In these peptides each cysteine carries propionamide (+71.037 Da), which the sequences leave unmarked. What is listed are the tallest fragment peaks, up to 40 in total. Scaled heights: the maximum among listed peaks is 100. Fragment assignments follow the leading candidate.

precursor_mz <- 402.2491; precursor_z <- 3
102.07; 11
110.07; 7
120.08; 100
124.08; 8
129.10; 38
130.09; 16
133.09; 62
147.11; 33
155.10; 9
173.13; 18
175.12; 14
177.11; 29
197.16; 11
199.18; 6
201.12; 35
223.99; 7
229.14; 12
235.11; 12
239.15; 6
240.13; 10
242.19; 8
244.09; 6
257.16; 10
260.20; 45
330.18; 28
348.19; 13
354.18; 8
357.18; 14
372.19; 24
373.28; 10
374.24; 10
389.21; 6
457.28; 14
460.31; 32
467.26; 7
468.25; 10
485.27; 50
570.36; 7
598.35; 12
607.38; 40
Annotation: y1 +K at 147.11, y2 +L at 260.20, y3 +I at 373.28, y4 +S at 460.31, y5 +F at 607.38, b2 +KQ at 257.16, b3 +D at 372.19, b4 +I at 485.27, b5 +I at 598.35, y1-H2O at 129.10, y1-NH3 at 130.09, y2-H2O at 242.19, b2-H2O at 239.15, b2-NH3 at 240.13, b2-H2O^2+ at 120.08, b3-H2O at 354.18, b4-H2O at 467.26, b4-NH3 at 468.25, a4 at 457.28, a5 at 570.36, internal SI-CO at 173.13, internal SI at 201.12, internal FS at 235.11, internal QD at 244.09, internal IFS-H2O at 330.18, internal IFS at 348.19, internal QDI at 357.18
Potential peptides:
- KQDIIFSILK, probability 99%
Modifications: none
Calculated mass: 1203.7227 Da
Precursor mass error: +2.3 ppm
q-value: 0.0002
Order taken from the database: K1-Q2

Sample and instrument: Enzymatic digestion was performed using trypsin. Note that the instrument was Q Exactive.